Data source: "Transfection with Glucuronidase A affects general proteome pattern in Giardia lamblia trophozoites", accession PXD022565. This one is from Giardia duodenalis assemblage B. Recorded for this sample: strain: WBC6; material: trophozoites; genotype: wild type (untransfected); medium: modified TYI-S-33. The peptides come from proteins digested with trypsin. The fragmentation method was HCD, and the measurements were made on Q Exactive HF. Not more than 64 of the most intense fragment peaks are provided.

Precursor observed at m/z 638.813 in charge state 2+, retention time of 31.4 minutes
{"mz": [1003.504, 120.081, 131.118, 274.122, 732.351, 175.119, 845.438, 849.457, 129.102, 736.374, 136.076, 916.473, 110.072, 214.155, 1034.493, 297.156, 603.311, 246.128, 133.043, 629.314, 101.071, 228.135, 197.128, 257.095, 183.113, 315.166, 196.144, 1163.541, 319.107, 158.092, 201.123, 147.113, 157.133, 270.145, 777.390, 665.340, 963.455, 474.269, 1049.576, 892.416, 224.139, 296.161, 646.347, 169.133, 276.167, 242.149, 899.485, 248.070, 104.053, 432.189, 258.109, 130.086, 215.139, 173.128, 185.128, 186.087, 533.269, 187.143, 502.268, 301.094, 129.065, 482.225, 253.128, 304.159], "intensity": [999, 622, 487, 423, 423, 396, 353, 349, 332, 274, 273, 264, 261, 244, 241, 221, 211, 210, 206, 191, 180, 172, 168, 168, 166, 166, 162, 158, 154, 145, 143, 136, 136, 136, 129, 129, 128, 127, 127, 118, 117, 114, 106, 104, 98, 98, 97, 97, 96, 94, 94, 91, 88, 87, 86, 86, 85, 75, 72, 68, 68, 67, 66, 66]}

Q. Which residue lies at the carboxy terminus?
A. Arginine, i.e. R.

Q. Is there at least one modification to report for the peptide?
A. Yes, the peptide has carbamidomethylation on C2.

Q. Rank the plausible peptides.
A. IC(cam)SALEEAVER [secure]

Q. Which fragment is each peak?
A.
- y(1), 175.119
- y(2), 304.159
- y(4), 474.269
- y(5), 603.311
- y(6), 732.351
- y(7), 845.438
- y(8), 916.473
- y(9), 1003.504
- y(10), 1163.541
- b(2), 274.122
- b(4), 432.189
- y(1)-NH3, 158.092
- a(2), 246.128
- C(cam)SA-H2O internal, 301.094
- C(cam)SA internal, 319.107
- immonium C(cam), 133.043

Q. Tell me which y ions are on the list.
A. y1, y2, y4, y5, y6, y7, y8, y9 and y10.